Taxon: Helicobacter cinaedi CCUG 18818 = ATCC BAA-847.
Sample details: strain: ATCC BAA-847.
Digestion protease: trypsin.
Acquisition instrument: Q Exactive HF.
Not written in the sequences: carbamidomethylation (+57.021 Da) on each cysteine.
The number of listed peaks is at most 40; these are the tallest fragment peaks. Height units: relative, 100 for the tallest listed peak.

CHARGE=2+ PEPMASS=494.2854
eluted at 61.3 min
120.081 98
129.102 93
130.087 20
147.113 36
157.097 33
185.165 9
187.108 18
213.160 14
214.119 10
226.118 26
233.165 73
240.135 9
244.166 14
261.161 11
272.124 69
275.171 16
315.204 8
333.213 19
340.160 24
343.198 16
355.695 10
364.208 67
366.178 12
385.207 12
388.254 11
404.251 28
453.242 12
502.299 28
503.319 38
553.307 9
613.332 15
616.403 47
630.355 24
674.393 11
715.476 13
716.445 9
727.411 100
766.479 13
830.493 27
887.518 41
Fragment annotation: 120.081 [imm F]; 129.102 [y1-H2O]; 130.087 [y1-NH3]; 147.113 [y1]; 226.118 [internal PQ]; 233.165 [a2]; 261.161 [b2]; 275.171 [y3]; 340.160 [internal PQN]; 355.695 [y7-NH3(2+)]; 364.208 [y7(2+)]; 388.254 [y4]; 453.242 [internal PQNL]; 502.299 [y5]; 613.332 [y6-NH3]; 630.355 [y6]; 727.411 [y7]
What it could be: {"IFPQNLGAK": 0.99}
Chemical formula: C46H74N12O12 | Calculated monoisotopic mass: 986.5549 Da | Mass error: +1.3 ppm | Explained intensity: 58% | Bond coverage: 6 of 8 | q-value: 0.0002 | Taxon: Helicobacter cinaedi | Measured neutral mass: 986.556 Da | Stretches of unproven order: I1-F2, G7-A8
Probably mixed in: VGDVIVASVK, charge 2, m/z 493.80; its peaks: 157.097 [b2]; 272.124 [b3]; 333.213 [y3]; 404.251 [y4]; 503.319 [y5]; 616.403 [y6]; 715.476 [y7]; 830.493 [y8]; 887.518 [y9]